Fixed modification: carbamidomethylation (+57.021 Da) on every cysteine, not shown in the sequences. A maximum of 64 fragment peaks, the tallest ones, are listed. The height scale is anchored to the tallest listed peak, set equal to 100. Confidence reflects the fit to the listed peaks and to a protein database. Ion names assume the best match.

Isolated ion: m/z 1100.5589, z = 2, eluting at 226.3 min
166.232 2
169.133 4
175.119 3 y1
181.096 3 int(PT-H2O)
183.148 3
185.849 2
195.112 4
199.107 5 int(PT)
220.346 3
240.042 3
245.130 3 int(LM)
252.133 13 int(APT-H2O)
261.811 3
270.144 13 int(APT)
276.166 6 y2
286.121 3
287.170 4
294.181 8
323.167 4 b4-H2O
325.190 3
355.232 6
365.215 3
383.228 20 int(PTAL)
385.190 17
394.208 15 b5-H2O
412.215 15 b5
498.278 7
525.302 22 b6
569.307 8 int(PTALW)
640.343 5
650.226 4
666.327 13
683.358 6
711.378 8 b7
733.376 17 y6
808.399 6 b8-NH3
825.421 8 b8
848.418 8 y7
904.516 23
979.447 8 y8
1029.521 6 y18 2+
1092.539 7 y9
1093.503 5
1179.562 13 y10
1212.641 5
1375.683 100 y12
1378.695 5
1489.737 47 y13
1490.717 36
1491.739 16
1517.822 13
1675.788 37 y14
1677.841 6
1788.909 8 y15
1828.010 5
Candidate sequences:
  AAPTALWNPVSLMDNTLETR | 0.99
Modifications: none | Formula: C96H154N26O31S | Matched intensity: 65% | Backbone bonds with an ion: 12 of 19 | Protein match: Genetic suppressor element 1 (GSE1, Q14687) | Species: Homo sapiens

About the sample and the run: Organism: Homo sapiens. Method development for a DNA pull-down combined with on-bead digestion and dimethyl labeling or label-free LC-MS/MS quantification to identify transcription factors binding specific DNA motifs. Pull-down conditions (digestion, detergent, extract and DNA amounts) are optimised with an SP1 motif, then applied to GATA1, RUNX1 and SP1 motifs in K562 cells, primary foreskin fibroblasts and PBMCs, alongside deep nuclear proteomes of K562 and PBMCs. The sample: strain: K562; treatment: none (nuclear proteome); extract: nuclear extract, FASP digest; method: label-free, SAX fractionation; fraction: SAX pH 6. Fragmentation was carried out by HCD.